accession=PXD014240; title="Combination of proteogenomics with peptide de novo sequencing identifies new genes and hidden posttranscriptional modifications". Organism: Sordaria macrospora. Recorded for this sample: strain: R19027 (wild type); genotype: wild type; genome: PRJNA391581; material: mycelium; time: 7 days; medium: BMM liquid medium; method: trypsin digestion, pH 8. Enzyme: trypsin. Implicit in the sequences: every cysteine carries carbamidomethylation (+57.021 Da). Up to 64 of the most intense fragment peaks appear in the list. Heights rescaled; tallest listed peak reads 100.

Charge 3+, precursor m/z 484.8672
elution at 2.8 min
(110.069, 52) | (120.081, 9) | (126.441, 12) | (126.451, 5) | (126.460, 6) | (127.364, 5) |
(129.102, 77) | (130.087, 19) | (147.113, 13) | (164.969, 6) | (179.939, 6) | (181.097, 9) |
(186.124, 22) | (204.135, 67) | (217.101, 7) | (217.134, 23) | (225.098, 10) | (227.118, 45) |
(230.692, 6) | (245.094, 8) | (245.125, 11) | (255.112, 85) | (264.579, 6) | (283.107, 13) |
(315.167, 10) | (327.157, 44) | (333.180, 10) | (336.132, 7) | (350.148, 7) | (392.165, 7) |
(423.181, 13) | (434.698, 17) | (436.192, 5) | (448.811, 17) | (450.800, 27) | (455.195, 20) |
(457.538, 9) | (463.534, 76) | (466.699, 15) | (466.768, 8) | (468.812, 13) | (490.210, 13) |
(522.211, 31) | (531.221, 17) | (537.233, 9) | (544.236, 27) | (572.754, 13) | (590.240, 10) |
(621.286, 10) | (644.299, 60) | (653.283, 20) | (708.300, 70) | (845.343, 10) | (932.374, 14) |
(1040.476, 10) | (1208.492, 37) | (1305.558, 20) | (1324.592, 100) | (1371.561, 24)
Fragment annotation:
- y1-H2O, 129.102
- parent-CH4SO+++, 463.534
- y7, 708.300
- y2, 204.135
- y7-CH4SO, 644.299
- Imm-H, 110.069
- y11, 1208.492
- y10-H2O++, 522.211
- y2-H2O, 186.124
- y12, 1305.558
- y12++, 653.283
- y1-NH3, 130.087
- y10++, 531.221
- y9-CH4SO++, 434.698
- y9++, 466.699
- y8++, 423.181
- y1, 147.113
- b5-H2O, 590.240
- y3-H2O, 315.167
- y3, 333.180
- y8, 845.343
- y12-CH4SO++, 621.286
- y5, 537.233
- Imm-F, 120.081
- b2-CH4SO, 181.097
- b2, 245.094
- b3, 392.165
- a2, 217.101
Match: M(+15.99)PFESHGNGM(+15.99)EGK, probability 99%
Mods: oxidation on M1 and oxidation on M10
Elemental formula: C59H89N17O22S2
Error: -0.8 ppm
Intensity explained: 55%
Bond coverage: 10 of 12
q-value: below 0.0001
Organism: Sordaria macrospora
Precursor neutral mass: 1451.580 Da
Order not fixed by the main ion series: G7-N8, G9-M10